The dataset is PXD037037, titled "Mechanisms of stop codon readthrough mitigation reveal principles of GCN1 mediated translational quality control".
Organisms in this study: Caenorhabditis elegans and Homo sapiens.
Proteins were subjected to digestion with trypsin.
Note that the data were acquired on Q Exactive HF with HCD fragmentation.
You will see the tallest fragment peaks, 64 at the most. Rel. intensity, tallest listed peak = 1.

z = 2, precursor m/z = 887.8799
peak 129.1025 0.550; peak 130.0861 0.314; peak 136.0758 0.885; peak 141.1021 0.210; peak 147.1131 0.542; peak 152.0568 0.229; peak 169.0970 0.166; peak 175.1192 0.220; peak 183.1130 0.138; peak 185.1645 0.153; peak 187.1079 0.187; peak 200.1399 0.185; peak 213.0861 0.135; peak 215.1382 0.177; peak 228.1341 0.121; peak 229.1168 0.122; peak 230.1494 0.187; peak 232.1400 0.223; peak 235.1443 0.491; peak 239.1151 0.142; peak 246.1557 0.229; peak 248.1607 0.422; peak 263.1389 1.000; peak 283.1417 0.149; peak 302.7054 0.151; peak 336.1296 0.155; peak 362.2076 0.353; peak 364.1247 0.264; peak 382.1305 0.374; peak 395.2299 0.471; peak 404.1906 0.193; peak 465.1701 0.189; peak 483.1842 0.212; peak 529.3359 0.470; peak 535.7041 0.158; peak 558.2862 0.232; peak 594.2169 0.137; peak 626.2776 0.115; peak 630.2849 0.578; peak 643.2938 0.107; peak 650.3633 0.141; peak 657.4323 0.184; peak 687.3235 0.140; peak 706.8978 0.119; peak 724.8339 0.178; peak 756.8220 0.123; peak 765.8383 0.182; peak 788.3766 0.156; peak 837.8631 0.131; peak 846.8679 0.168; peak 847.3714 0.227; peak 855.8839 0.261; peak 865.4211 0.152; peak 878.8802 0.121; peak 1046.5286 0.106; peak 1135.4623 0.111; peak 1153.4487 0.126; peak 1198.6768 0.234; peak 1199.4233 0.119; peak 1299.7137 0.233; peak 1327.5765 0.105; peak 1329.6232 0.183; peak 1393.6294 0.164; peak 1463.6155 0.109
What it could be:
1) EDHTEDM(+15.99)LTEYFTK (0.95)
Chemical formula: C76H111N17O30S | Calculated mass: 1773.7403 Da | Precursor mass error: +2.8 ppm | Intensity explained: 39% | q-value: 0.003 | Organism: Caenorhabditis elegans | Precursor neutral mass: 1773.745 Da | Order not shown by the fragments: E1-D2, E5-L8
Ion assignments: 129.1025: y1-H2O, 130.0861: y1-NH3, 136.0758: imm(Y), 147.1131: y1, 230.1494: y2-H2O, 248.1607: y2, 364.1247: b3-H2O, 382.1305: b3, 395.2299: y3, 465.1701: b4-H2O, 483.1842: b4, 535.7041: b9-H2O++, 558.2862: y4, 594.2169: b5-H2O, 687.3235: y5, 765.8383: y12++, 788.3766: y6, 878.8802: precursor-H2O++, 1329.6232: y11-CH4SO, 1393.6294: y11
Probably co-isolated: YVVLTGNQELKPLTAK, 2+, precursor 887.51. Ions: 263.1389: b2, 362.2076: b3, 529.3359: y5, 657.4323: y6, 1198.6768: y11